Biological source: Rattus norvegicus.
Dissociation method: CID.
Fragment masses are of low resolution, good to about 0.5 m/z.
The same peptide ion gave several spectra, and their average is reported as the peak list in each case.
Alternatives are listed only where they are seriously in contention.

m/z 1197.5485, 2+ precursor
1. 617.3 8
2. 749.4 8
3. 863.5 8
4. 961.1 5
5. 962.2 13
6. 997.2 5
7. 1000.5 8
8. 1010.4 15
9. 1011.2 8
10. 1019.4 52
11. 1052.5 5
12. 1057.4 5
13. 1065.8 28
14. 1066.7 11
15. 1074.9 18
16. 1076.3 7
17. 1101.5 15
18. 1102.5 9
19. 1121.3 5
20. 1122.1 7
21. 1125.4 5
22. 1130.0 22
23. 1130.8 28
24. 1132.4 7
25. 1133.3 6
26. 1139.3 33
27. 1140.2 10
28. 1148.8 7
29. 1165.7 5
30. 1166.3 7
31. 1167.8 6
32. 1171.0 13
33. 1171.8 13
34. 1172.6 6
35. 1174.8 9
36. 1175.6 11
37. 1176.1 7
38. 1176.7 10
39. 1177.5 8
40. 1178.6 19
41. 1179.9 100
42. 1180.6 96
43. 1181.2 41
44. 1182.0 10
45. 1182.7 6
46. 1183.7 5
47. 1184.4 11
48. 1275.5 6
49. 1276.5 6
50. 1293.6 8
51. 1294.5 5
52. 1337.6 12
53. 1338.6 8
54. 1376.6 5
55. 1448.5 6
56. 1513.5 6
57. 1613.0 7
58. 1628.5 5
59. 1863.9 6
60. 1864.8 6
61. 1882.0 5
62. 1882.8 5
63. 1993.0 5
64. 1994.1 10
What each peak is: {"749.4": "y6", "863.5": "y7 +N", "1000.5": "y8 +H", "1101.5": "y9 +T", "1337.6": "y11 +HV", "962.2": "y15²⁺", "1019.4": "y16²⁺ +N", "1057.4": "b8", "1293.6": "b10 +HV", "1882.0": "b15", "1139.3": "b18²⁺ +EHE", "1182.7": "y10-H2O", "617.3": "b5-H2O", "1275.5": "b10-H2O", "1376.6": "b11-H2O", "1863.9": "b15-H2O", "1993.0": "b16-H2O", "1102.5": "y9 M+1", "1183.7": "y10-H2O M+1", "1294.5": "b10 M+1", "1338.6": "y11 M+1", "1882.8": "b15 M+1"}
Proposed peptide: ELDNYFFQHVTHNHVEHEV (99%)
Calculated monoisotopic mass: 2393.0825 Da; Share of listed intensity explained: 27%; Protein match: Ammonium transporter Rh type A (Rhag, Q7TNK7); Residues: 432-450; Order taken from the database: E1-D3, Y5-Q8, H9-V10, H14-V15, E16-E18